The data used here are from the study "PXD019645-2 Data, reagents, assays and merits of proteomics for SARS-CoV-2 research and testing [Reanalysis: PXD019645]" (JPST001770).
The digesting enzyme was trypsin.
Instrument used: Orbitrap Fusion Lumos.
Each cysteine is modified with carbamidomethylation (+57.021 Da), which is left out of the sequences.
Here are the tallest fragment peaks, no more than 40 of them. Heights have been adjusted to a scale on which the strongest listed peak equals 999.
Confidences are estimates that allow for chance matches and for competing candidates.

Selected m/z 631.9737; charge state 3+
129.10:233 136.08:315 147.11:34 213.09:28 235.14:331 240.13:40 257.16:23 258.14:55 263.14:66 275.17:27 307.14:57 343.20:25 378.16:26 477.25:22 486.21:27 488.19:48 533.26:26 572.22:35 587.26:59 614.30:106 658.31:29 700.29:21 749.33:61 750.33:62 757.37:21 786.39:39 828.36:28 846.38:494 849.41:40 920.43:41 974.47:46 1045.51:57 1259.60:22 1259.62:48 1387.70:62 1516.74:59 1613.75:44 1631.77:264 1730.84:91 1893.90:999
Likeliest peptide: YVDEKDVAKPSEEEQK [0.99]
Formula: C81H128N20O32
Monoisotopic mass: 1892.9004 Da
Precursor mass error: -0.6 ppm
Share of listed intensity explained: 89%
Bonds covered: 13 of 15
Measured neutral mass: 1892.899 Da
Fragment ions:
129.10 233 y1-H2O+
136.08 315 imm Y
147.11 34 y1+
213.09 28 unassigned
235.14 331 a2+
240.13 40 unassigned
257.16 23 y2-H2O+
258.14 55 y2-NH3+
263.14 66 b2+
275.17 27 y2+
307.14 57 unassigned
343.20 25 internal KDV
378.16 26 b3+
477.25 22 unassigned
486.21 27 unassigned
488.19 48 internal DEKD
533.26 26 y4+
572.22 35 internal PSEEE
587.26 59 unassigned
614.30 106 unassigned
658.31 29 unassigned
700.29 21 unassigned
749.33 61 y6+
750.33 62 b6+
757.37 21 unassigned
786.39 39 unassigned
828.36 28 y7-H2O+
846.38 494 y7+
849.41 40 b7+
920.43 41 b8+
974.47 46 y8+
1045.51 57 y9+
1259.60 22 unassigned
1259.62 48 y11+
1387.70 62 y12+
1516.74 59 y13+
1613.75 44 y14-H2O+
1631.77 264 y14+
1730.84 91 y15+
1893.90 999 prec+